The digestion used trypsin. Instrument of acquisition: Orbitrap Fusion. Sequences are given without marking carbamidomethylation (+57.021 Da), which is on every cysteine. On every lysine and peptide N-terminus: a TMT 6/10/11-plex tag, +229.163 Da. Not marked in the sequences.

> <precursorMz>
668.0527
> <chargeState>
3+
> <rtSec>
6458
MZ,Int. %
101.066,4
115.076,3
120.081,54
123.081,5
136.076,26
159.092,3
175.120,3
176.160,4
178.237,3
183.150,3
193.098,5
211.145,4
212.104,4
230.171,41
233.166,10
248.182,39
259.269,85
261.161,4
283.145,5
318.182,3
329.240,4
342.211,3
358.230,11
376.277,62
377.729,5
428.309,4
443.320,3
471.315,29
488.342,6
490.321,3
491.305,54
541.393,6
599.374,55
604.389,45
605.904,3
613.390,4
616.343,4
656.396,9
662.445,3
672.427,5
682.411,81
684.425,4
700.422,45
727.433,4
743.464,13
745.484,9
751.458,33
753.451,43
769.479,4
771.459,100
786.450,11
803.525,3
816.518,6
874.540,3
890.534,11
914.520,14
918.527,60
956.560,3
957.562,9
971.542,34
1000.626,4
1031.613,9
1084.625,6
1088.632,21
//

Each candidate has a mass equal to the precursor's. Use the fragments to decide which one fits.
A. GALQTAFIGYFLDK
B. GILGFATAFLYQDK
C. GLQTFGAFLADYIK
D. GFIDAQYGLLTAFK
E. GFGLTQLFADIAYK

Best fit: A

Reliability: firm
Peak labels:
120.081 immonium F
136.076 immonium Y
230.171 intact tag
233.166 int. FI-CO
261.161 int. FI
318.182 int. FIG
358.230 b2
376.277 y1
443.320 a3
471.315 b3
491.305 y2
599.374 b4
604.389 y3
672.427 a5
682.411 b5-H2O
700.422 b5
743.464 a6
751.458 y4
753.451 b6-H2O
771.459 b6
890.534 a7
914.520 y5
918.527 b7
971.542 y6
1031.613 b8
1084.625 y7
1088.632 b9
Likely also present: VVIFGAGTAGIGIAEQLR (3+), giving y1 175.120, b2 428.309, b3 541.393, y5 616.343, b5 745.484, y7 786.450, b6 816.518, y9 956.560